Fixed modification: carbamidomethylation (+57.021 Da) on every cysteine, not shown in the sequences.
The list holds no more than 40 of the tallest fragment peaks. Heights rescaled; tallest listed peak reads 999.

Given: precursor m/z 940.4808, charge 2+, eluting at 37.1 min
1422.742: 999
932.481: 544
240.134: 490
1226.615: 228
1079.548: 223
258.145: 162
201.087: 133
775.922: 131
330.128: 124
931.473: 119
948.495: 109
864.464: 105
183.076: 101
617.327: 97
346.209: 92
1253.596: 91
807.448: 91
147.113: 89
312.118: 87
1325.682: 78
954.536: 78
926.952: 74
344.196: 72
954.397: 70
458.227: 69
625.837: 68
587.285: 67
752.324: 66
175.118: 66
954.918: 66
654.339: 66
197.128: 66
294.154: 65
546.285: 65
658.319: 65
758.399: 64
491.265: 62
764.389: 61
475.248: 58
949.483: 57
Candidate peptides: {"EAEKPVFFPAFAAEAQK": "99%"}
Mods: none | Chemical formula: C89H130N20O25 | Precursor mass error: -2.4 ppm | Share of listed intensity explained: 72% | Bonds covered: 13 of 16 | Residues whose order the peaks leave open: E1-A2, P9-A10, A15-Q16
Assigned peaks:
147.11	y1
346.21	y3
475.25	y4
546.29	y5
617.33	y6
764.39	y7
932.48	y9
1079.55	y10
1226.62	y11
1325.68	y12
1422.74	y13
775.92	y14^2+
201.09	b2
330.13	b3
458.23	b4
654.34	b6
948.50	b8
258.15	y2-NH3
183.08	b2-H2O
312.12	b3-H2O
931.47	prec-H2O^2+
197.13	PV internal
344.20	PVF internal
491.27	PVFF internal
587.29	PAFAAE internal

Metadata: The sample derives from Homo sapiens. Experimental condition: run type: fraction series; strain: MHCC97H; material: cells; health: hepatocellular carcinoma; method: Q Exactive, data-dependent LC-MS/MS; fraction: fraction 9. Which fragmentation method? HCD.